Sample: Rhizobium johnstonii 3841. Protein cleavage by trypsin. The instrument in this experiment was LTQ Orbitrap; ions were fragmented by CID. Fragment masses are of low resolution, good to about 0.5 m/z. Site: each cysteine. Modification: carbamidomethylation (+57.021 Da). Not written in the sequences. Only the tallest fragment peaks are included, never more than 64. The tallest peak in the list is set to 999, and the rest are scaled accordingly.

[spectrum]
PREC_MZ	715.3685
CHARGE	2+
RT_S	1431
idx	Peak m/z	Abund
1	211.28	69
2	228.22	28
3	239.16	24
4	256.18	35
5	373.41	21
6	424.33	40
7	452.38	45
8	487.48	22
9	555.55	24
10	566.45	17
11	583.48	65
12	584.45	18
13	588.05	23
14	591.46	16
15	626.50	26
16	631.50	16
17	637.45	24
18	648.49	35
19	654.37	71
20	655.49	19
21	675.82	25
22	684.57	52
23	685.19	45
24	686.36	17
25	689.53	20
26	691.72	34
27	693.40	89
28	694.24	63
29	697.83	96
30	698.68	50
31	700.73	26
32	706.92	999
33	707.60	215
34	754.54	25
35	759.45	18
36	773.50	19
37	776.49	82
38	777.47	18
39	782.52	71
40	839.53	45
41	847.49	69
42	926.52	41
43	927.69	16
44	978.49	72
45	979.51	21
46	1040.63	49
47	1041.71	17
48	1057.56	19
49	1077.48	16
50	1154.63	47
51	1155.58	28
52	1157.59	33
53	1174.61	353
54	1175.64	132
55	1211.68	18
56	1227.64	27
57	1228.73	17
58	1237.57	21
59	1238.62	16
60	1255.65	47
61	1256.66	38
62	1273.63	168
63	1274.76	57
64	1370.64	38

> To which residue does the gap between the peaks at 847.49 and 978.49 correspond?
Subtraction gives 131.00, which matches the residue mass of methionine (M) (131.04).

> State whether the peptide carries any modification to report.
No modification to report.

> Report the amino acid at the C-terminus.
The residue is arginine (R).

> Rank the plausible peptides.
RVPVMAGAGSNNTR
Certainty: 0.99

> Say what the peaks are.
228.22,a2
239.16,b2-NH3
256.18,b2
452.38,b4
555.55,a5
583.48,b5
584.45,b5 13C
588.05,y12^2
626.50,a6
637.45,b6-NH3
648.49,y6
654.37,b6
655.49,b6 13C
693.40,b7-H2O
754.54,a8
776.49,y8
777.47,y8 13C
782.52,b8
839.53,b9
847.49,y9
926.52,b10
927.69,b10 13C
978.49,y10
979.51,y10 13C
1040.63,b11
1041.71,b11 13C
1154.63,b12
1155.58,b12 13C
1157.59,y12-NH3
1174.61,y12
1175.64,y12 13C
1227.64,a13
1237.57,b13-H2O
1273.63,y13
1274.76,y13 13C